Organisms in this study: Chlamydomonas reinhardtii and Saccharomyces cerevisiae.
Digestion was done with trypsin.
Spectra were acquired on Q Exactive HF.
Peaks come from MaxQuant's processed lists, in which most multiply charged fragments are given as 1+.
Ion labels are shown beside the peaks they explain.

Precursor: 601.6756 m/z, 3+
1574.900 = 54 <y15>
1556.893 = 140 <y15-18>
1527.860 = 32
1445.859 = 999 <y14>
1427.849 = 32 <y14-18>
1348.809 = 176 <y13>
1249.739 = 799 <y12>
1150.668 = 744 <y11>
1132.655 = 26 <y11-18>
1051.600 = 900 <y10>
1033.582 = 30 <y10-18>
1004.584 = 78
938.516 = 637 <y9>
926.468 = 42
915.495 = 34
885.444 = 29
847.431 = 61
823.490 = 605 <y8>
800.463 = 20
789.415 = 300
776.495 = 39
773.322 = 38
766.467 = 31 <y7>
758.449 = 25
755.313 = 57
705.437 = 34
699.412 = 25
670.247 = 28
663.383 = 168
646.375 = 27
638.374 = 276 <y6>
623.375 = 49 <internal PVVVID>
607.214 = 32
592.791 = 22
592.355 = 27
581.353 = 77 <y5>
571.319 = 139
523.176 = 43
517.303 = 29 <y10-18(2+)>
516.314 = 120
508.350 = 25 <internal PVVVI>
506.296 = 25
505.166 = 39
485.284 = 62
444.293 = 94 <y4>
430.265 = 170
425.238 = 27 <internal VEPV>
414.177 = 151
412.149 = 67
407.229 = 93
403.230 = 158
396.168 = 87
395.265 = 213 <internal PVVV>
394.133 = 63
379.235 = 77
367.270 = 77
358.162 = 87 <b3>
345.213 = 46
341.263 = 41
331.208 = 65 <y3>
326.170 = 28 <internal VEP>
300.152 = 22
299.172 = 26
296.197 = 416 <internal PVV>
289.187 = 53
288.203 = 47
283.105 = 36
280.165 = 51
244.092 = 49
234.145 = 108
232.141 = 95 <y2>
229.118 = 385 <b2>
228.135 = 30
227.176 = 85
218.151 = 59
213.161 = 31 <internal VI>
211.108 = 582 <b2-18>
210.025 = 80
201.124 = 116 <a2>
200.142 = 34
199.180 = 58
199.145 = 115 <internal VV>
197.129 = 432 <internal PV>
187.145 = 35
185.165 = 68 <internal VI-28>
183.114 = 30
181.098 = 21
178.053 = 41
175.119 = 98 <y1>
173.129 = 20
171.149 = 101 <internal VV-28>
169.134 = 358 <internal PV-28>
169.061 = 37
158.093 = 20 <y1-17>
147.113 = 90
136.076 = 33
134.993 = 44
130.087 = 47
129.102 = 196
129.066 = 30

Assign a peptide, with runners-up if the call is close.
  [+42.0106]-SVEPVVVIDGKGHLVGR	99%

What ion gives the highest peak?
The peak at m/z 1445.859 is assigned to y14, which represents the last 14 residues (PVVVIDGKGHLVGR), charge 1+.